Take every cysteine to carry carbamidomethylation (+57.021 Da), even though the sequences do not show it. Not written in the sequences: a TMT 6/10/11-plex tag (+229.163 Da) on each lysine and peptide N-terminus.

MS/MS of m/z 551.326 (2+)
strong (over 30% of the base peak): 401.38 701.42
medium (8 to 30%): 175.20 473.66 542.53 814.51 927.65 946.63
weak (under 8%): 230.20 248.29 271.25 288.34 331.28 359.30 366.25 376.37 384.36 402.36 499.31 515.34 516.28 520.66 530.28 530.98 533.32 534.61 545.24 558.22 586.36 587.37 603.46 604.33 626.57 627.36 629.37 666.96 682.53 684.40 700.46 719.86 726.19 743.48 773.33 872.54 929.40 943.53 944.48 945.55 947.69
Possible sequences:
1. ENLDLLR: 0.99
Mods: only the fixed ones; Elemental formula: C45[13C]4H85N12[15N]O15; Calculated mass: 1100.6393 Da; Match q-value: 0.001; Protein: formate--tetrahydrofolate ligase (PAPYR_5307, A0ABQ8UMU2); Species: Paratrimastix pyriformis; Stretches of unproven order: none
Ions assigned: b4 (701.42); y3 (401.38); b5 (814.51); b6 (927.65); prec-H2O(2+) (542.53); y1 (175.20); y6 (743.48); b3 (586.36); b1 (359.30); y5 (629.37); y2-NH3 (271.25); y3 13C (402.36)

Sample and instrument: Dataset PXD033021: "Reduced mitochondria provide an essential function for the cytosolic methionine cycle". The sample derives from Paratrimastix pyriformis. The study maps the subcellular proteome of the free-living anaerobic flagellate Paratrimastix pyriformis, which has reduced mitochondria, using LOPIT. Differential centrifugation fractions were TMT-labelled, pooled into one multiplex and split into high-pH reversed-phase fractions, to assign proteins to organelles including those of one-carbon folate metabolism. Proteolytic enzyme: trypsin. MS2 spectra: CID, acquired on Orbitrap Fusion. The fragment scans are low resolution (about ±0.5 m/z).